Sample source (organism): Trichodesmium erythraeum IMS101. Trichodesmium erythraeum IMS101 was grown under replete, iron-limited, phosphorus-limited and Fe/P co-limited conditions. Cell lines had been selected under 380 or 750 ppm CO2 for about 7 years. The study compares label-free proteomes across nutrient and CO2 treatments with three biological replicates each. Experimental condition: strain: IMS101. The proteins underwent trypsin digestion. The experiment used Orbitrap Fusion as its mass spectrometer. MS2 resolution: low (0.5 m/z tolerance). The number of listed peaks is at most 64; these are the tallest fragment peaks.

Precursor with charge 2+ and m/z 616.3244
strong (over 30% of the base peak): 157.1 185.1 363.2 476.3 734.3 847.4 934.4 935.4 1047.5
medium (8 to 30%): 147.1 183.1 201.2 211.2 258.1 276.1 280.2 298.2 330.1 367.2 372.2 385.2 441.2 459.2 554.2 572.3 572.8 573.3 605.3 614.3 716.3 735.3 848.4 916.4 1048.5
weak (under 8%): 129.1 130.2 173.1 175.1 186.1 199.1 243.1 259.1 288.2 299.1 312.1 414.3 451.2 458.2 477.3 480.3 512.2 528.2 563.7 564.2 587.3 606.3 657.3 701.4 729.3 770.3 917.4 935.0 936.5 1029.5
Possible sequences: {"SPLSLEELSEK": "very strong, 99%"}
Modifications: none; Monoisotopic mass: 1230.6343 Da; Precursor error: -0.1 ppm; Share of listed intensity explained: 67%; Bond coverage: 10 of 10; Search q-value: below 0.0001; Taxon: Trichodesmium erythraeum; Residues the ladder does not order: none
Peak identities: y1 = 147.1 | y2 = 276.1 | y3 = 363.2 | y4 = 476.3 | y5 = 605.3 | y6 = 734.3 | y7 = 847.4 | y8 = 934.4 | y9 = 1047.5 | y10 2+ = 572.8 | b2 = 185.1 | b3 = 298.2 | b4 = 385.2 | y1-H2O = 129.1 | y2-H2O = 258.1 | y4-H2O = 458.2 | y4-NH3 = 459.2 | y5-H2O = 587.3 | y6-H2O = 716.3 | y8-H2O = 916.4 | y9-H2O = 1029.5 | b3-H2O = 280.2 | b4-H2O = 367.2 | b5-H2O = 480.3 | a2 = 157.1 | y4 M+1 = 477.3 | y5 M+1 = 606.3 | y6 M+1 = 735.3 | y7 M+1 = 848.4 | y9 M+1 = 1048.5